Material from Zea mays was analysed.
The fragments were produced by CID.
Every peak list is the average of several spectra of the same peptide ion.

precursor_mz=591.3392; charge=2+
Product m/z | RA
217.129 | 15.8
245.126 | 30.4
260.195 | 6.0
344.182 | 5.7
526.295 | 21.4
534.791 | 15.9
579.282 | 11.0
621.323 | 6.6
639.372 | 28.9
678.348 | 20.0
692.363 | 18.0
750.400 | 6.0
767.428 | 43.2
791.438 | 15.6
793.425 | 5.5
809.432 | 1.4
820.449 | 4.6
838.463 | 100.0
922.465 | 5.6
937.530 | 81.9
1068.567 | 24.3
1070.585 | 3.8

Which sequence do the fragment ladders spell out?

The precursor appears at m/z 591.3392 with charge 2+; its neutral mass is 1180.664 Da.

Series: y; read from: C-terminus; start: water plus a proton (19.018):
y2 260.195: +241.177 = maybe K + L/I; order not shown
y4 526.295: +266.100 = maybe E + H; order not shown
y5 639.372: +113.077 = L/I
y6 767.428: +128.056 = Q
y7 838.463: +71.035 = A
y8 937.530: +99.067 = V
y9 1068.567: +131.037 = M
Subtracting the last y ion from MH+: 113.10 = L/I

For the b series, read from the N-terminus and start from a proton (1.007):
b2 245.126: +244.119 = maybe F + P, or L/I + M; order not shown
b? 793.425: +548.299 = residues left unassigned
b? 922.465: +129.040 = E
The gap from the last b ion to the whole peptide (MH+, less water) is 241.20, which corresponds to maybe K + L/I; order not shown

The complement of y 526.295 lies 137.04 from b 793.425: H

From these steps alone: LMVAQLHE[gap 241.177]. L stands for leucine or isoleucine, which have the same mass.

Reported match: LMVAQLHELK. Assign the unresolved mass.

241.177 = LK (calculated 241.179)
Whole peptide: calculated 1180.664 Da, measured 1180.664.

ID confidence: 99%
Fragment ions: 260.20 is y_2; 526.30 is y_4; 639.37 is y_5; 767.43 is y_6; 838.46 is y_7; 937.53 is y_8; 1068.57 is y_9; 534.79 is y_9²⁺; 245.13 is b_2; 793.43 is b_7; 922.47 is b_8; 750.40 is y_6-NH3; 820.45 is y_7-H2O